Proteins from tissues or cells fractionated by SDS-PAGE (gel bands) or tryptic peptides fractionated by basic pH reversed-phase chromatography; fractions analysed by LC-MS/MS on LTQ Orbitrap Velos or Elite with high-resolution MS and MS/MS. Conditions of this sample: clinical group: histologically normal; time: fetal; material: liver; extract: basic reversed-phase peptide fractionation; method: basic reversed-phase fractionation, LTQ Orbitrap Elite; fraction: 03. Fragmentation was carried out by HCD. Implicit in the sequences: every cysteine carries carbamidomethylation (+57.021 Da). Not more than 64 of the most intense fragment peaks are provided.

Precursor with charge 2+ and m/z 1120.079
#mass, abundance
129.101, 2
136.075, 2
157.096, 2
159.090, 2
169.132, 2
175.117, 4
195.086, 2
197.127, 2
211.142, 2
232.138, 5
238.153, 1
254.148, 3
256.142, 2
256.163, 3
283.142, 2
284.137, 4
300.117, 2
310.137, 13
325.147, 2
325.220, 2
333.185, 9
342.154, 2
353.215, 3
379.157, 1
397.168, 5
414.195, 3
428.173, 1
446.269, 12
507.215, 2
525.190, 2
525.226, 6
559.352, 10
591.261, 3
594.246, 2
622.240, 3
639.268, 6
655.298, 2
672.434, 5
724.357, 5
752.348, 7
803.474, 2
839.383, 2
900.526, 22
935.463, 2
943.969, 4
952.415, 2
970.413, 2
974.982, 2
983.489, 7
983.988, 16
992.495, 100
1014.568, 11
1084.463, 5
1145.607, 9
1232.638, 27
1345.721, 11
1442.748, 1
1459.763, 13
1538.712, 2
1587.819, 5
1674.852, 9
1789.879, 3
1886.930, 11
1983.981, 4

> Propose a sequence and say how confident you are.
VGVPPDSQNLSMNPMLLLTGR - 99%

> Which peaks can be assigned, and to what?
[(129.101, "a_2"), (157.096, "b_2"), (169.132, "internal-VP-CO"), (175.117, "y_1"), (197.127, "internal-VP"), (232.138, "y_2"), (238.153, "b_3-H2O"), (254.148, "internal-GVP"), (256.163, "b_3"), (300.117, "internal-PDS"), (310.137, "internal-PPD"), (325.220, "a_4"), (333.185, "y_3"), (353.215, "b_4"), (397.168, "internal-PPDS"), (428.173, "internal-PDSQ"), (446.269, "y_4"), (525.226, "internal-PPDSQ"), (559.352, "y_5"), (639.268, "internal-PPDSQN"), (655.298, "internal-PDSQNL"), (672.434, "y_6"), (803.474, "y_7"), (900.526, "y_8"), (935.463, "y_17-NH3++"), (943.969, "y_17++"), (983.489, "y_18-H2O++"), (983.988, "y_18-NH3++"), (992.495, "y_18++"), (1014.568, "y_9"), (1145.607, "y_10"), (1232.638, "y_11"), (1345.721, "y_12"), (1442.748, "y_13-NH3"), (1459.763, "y_13"), (1587.819, "y_14"), (1674.852, "y_15"), (1789.879, "y_16"), (1886.930, "y_17"), (1983.981, "y_18")]

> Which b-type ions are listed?
b2, b3 and b4.

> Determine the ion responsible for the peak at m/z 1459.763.
The peak at m/z 1459.763 is y_13: the last 13 residues (NLSMNPMLLLTGR), charge 1+.